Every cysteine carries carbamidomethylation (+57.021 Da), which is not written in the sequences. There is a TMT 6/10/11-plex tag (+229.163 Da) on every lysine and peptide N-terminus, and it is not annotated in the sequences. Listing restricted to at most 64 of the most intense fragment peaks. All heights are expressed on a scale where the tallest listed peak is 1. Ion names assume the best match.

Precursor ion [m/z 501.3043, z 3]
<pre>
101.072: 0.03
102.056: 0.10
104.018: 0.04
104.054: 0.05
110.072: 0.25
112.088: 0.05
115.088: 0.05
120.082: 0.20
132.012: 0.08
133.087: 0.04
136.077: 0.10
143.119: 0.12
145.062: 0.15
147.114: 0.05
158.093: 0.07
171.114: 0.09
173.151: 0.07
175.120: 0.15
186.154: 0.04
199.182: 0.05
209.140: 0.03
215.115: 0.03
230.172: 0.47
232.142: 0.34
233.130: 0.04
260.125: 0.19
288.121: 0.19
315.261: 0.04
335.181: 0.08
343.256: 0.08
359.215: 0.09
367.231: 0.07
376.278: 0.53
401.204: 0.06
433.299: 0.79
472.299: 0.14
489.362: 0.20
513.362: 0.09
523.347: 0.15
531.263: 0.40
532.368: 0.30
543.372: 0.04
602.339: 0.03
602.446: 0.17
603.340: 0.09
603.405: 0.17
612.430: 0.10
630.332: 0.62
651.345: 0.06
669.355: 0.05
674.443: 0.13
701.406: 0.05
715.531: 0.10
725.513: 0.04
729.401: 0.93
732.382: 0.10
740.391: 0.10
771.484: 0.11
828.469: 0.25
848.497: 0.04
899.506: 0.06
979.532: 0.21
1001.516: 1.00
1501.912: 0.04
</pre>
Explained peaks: y1 +K (376.28), y2 +G (433.30), y3 +V (532.37), y4 +A (603.41), y5 +A (674.44), b3 +DAD (531.26), b4 +V (630.33), b5 +V (729.40), b6 +V (828.47), b7 +A (899.51), a4 (602.34), a5 (701.41), parent (1501.91), intact tag (230.17)
Likeliest peptide: DADVVVAAVGK
Probability correct: 0.99
Theoretical neutral mass: 1500.8917 Da; Precursor mass error: -0.4 ppm; Matched intensity: 45%; Backbone bonds with an ion: 8 of 10; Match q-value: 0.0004; Protein match: Bifunctional protein FolD (folD, Q0KBW5); Location: 201-211; Protein's organism: Cupriavidus necator

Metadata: Sample from Cupriavidus necator H16. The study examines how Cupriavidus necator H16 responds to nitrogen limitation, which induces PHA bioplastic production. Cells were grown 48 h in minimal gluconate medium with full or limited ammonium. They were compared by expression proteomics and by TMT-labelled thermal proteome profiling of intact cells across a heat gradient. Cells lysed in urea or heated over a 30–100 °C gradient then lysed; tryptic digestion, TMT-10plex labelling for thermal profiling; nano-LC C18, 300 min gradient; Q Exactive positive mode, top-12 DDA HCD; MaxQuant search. Sample conditions: strain: H16; material: cells. For digestion, trypsin was used. Instrument used: Q Exactive. The peak lists were processed by MaxQuant, which moves fragments of known charge to their 1+ m/z.